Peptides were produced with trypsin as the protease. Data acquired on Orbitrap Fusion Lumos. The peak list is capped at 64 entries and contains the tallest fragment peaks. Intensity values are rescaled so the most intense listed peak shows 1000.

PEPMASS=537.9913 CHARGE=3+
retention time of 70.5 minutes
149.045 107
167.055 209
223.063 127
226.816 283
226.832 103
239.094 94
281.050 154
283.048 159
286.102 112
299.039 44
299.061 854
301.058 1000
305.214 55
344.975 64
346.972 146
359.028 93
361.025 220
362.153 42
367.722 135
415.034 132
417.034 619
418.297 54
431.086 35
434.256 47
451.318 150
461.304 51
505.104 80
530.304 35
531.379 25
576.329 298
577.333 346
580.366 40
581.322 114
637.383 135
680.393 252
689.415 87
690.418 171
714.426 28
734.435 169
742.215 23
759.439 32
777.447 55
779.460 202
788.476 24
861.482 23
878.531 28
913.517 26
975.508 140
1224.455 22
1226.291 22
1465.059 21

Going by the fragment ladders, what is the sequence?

The precursor sits at m/z 537.9913 with charge 3+, so the neutral mass is 1610.952 Da.

y-ion ladder, read starting at the C-terminus, from H2O plus a proton (19.018):
y1 451.318: +432.300 = K(+304.21)
y2 580.366: +129.048 = E
y3 637.383: +57.017 = G
y4 734.435: +97.052 = P
End of the y ladder to MH+: 877.52 = a gap that this step does not resolve

The b-ion series, read from the N-terminus, with a start of 1.007 (one proton):
b1 434.256: +433.249 = E with the terminal +304.21
b2 581.322: +147.066 = F
b3 680.393: +99.071 = V
b4 779.460: +99.067 = V
b5 878.531: +99.071 = V

Match = (+304.21)-EFVVVPGEK(+304.21), mass (calc.) = 1610.953 Da.

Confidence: 0.99
Ion assignments: whole tag (305.214), y4(2+) (367.722), b1 (434.256), y1 (451.318), y2 (580.366), b2 (581.322), y3 (637.383), b3 (680.393), y4 (734.435), b4 (779.460), b5 (878.531)